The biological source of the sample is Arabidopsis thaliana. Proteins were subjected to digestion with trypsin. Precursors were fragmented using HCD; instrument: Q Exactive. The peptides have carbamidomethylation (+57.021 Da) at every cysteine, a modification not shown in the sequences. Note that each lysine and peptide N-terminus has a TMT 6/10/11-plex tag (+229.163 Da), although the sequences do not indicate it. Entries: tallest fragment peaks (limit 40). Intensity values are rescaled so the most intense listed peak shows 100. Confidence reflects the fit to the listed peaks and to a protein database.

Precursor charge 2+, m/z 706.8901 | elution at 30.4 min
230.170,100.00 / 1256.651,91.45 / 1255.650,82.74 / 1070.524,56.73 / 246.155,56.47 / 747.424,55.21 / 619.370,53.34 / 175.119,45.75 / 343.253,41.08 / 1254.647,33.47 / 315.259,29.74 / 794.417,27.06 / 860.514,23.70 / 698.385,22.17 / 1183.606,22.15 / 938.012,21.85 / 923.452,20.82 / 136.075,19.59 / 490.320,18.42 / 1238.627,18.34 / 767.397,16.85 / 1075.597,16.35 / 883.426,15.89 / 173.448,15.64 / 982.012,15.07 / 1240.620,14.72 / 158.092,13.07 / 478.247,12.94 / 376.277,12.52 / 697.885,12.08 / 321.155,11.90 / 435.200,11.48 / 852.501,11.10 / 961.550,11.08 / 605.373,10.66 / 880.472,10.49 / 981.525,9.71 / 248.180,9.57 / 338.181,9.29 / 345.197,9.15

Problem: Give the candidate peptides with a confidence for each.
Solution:
- LFEQLTNYR, probability 99%

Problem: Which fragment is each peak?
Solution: 230.170 cleaved tag, 1070.524 y8, 747.424 b4, 619.370 b3, 175.119 y1, 343.253 b1, 315.259 a1, 794.417 y6, 860.514 b5, 698.385 p-NH3^2+, 923.452 y7, 136.075 imm. Y, 490.320 b2, 1075.597 b7, 158.092 y1-NH3, 697.885 p-H2O^2+, 321.155 y2-NH3, 435.200 y3-NH3, 961.550 b6, 338.181 y2

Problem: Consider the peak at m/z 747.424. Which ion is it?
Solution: m/z 747.424 is labelled b4, which refers to the first 4 residues (LFEQ), charge 1+.

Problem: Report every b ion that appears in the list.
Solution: b1, b2, b3, b4, b5, b6 and b7.